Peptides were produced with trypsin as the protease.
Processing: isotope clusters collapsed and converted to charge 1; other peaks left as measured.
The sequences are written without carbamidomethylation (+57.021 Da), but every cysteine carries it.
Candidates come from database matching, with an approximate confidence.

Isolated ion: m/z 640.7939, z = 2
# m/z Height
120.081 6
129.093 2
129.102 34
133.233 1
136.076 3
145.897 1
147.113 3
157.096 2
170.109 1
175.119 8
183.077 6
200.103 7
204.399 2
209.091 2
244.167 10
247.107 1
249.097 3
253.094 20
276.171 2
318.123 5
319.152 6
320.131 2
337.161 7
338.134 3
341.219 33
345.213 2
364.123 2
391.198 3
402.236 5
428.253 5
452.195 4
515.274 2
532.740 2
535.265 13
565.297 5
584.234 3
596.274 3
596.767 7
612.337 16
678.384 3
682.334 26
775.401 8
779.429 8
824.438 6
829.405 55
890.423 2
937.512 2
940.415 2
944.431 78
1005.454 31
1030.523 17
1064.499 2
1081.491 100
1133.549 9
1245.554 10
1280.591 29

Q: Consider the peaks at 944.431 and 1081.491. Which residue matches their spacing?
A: The interval measures 137.060 and matches histidine (H), residue mass 137.059.

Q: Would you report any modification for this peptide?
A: No modifications to list.

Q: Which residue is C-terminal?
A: R = arginine.

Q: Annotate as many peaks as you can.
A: 120.081 -> immonium F, 175.119 -> y1, 183.077 -> b2-NH3, 200.103 -> b2, 253.094 -> internal HD, 318.123 -> y2-NH3, 319.152 -> b3-H2O, 337.161 -> b3, 532.740 -> y8-NH3++, 535.265 -> y4, 596.274 -> y9-H2O++, 596.767 -> y9-NH3++, 682.334 -> y5, 829.405 -> y6, 944.431 -> y7, 1081.491 -> y8, 1280.591 -> p

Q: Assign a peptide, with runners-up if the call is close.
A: AQHDFFTVCR
Estimated confidence: confident